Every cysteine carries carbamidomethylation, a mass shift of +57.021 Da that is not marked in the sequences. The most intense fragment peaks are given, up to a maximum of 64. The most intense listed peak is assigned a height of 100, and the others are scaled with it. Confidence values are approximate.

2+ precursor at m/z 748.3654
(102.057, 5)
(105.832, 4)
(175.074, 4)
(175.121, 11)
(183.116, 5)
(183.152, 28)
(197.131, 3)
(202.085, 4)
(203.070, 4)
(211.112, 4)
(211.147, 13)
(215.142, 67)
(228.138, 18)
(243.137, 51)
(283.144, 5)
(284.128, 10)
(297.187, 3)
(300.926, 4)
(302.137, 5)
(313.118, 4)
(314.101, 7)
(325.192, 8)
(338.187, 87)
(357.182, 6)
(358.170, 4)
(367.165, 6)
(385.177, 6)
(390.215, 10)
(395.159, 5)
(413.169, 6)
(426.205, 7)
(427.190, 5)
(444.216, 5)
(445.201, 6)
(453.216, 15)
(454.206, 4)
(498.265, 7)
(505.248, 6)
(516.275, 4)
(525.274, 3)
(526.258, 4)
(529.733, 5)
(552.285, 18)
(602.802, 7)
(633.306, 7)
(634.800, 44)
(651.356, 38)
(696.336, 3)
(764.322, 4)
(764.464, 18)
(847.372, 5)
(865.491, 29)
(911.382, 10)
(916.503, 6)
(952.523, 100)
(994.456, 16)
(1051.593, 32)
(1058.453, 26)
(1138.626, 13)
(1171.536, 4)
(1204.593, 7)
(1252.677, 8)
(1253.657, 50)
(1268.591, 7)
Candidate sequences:
  LNPIFM[Oxidation]MQDSGAR (75%)
  LNPIFMM[Oxidation]QDSGAR (25%)
Fragment assignments (top candidate):
634.80	y11^2
1058.45	y9
228.14	b2
994.46	y9-CH4SO
175.12	y1
390.22	y4
911.38	y8
325.19	b3
1268.59	y11
1204.59	y11-CH4SO
602.80	y11-CH4SO^2
633.31	y6
505.25	y5
529.73	y9^2
211.11	b2-NH3
1171.54	y10

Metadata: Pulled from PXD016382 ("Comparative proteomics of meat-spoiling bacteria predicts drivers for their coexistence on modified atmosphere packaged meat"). Experimental condition: material: bacterial cells; medium: meat simulation medium; time: exponential growth phase. The protease used was trypsin. Acquisition details: instrument Q Exactive HF-X, fragmentation HCD.